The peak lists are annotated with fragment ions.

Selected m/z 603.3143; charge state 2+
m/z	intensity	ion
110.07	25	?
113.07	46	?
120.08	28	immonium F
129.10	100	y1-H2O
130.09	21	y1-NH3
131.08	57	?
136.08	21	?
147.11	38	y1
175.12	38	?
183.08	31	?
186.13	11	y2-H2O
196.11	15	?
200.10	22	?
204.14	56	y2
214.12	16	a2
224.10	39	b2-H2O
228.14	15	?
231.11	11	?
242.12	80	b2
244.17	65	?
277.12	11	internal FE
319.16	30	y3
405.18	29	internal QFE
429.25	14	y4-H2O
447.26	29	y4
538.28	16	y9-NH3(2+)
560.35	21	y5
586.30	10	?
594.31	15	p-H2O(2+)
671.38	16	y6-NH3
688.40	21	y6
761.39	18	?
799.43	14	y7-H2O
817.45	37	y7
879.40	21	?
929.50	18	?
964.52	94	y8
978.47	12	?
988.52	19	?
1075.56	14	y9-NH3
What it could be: {"[+42.0106]-AQFEQLKDGK": "probable, 90%"}
Formula: C53H84N14O18 | Calculated monoisotopic mass: 1204.6088 Da | Error: +4.3 ppm | Share of listed intensity explained: 63% | Bond coverage: 8 of 9

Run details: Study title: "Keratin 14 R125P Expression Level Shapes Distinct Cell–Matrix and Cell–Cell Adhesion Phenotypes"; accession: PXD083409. Sample species: Homo sapiens. Experimental condition: material: integrin adhesion complexes from keratinocytes; time: 72 h culture; extract: DTBP-crosslinked integrin adhesion complex isolation, in-gel trypsin digestion. Proteins were proteolysed with trypsin. The spectra were recorded on Q Exactive HF.